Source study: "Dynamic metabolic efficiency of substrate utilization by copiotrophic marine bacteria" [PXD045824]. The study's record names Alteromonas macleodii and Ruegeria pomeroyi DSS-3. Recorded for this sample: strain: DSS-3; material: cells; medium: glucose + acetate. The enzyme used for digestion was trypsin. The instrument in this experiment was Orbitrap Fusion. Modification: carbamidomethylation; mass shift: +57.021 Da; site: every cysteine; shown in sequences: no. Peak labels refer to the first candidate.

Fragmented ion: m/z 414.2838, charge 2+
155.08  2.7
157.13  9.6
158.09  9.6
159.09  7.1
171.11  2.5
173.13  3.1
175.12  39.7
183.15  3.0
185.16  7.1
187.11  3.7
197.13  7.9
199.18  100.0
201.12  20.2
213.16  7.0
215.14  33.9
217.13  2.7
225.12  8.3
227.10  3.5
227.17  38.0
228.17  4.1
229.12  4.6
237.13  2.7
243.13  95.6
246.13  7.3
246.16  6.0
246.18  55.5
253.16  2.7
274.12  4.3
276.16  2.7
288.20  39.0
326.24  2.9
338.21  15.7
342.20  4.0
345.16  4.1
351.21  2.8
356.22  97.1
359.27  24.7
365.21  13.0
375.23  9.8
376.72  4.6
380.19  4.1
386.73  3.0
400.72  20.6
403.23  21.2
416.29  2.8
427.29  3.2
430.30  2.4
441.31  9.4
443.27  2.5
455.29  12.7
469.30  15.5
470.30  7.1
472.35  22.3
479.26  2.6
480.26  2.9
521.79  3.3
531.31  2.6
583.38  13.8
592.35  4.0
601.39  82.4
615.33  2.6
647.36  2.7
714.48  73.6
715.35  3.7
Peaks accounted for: {"185.16": "int. LV-CO", "199.18": "a2", "213.16": "int. LV", "215.14": "int. LE-CO", "225.12": "int. LE-H2O", "227.17": "b2", "243.13": "int. LE", "246.18": "y2", "326.24": "int. LLV", "338.21": "b3-H2O", "356.22": "b3", "359.27": "y3", "441.31": "a4", "455.29": "int. ELLV", "469.30": "b4", "472.35": "y4", "583.38": "y5-H2O", "601.39": "y5", "714.48": "y6"}
Potential peptides:
1. ILELLVK | secure
Formula: C40H74N8O10
Calculated monoisotopic mass: 826.5528 Da
Matched intensity: 69%
Bonds covered: 5 of 6
Protein's organism: Ruegeria pomeroyi
Stretches of unproven order: V6-K7